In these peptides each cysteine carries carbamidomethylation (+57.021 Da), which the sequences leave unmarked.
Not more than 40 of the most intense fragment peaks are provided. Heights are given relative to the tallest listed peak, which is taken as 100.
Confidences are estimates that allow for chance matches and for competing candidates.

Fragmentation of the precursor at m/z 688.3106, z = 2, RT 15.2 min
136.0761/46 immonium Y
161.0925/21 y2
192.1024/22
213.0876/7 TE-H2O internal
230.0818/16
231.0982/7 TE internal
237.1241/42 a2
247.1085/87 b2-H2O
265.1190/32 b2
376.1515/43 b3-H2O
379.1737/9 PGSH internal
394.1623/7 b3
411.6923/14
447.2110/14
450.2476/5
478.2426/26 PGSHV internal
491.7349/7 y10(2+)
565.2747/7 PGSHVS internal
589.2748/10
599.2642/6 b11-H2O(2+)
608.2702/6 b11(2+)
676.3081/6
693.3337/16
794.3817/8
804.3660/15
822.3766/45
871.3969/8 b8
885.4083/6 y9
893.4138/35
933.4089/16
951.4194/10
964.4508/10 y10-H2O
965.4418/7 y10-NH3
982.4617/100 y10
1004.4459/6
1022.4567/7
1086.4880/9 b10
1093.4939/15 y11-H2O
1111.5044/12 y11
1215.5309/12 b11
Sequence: YTEPGSHVSQEAA
Conf.: confident, 99%
Elemental formula: C58H86N16O23 | Calculated monoisotopic mass: 1374.6052 Da | Precursor mass error: +1.1 ppm | Cleavages seen: 6 of 12 | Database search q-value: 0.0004 | Organism: Homo sapiens | Cleavage: one end was not made by the enzyme | Residues whose order the peaks leave open: Y1-T2, G5-V8, S9-Q10

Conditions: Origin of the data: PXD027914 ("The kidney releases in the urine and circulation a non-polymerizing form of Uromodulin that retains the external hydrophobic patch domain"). Species: Homo sapiens. Sample details: method: Orbitrap Fusion Lumos, chymotrypsin digest, EThcD. Enzymatic digestion was performed using chymotrypsin. Fragmentation was done with HCD.